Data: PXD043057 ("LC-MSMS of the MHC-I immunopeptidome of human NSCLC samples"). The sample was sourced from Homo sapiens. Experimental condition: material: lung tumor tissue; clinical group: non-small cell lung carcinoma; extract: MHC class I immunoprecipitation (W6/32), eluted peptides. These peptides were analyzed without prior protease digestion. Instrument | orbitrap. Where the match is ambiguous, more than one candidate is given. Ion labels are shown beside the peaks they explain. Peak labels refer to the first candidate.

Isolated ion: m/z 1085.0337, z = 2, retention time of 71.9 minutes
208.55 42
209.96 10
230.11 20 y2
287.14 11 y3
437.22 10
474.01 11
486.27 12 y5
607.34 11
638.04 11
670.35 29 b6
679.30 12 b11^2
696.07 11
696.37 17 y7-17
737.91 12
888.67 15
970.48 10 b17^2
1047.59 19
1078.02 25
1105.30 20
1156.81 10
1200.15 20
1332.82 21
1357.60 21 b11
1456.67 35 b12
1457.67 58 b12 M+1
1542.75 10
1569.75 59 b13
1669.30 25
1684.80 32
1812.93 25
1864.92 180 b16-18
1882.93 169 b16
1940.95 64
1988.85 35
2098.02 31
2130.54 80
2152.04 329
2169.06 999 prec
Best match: IIRGDDEEWNEVLNKAGPN
Confidence: 90%
Formula: C93H145N27O33; Calculated monoisotopic mass: 2168.0498 Da; Share of listed intensity explained: 65%; Backbone bonds with an ion: 7 of 18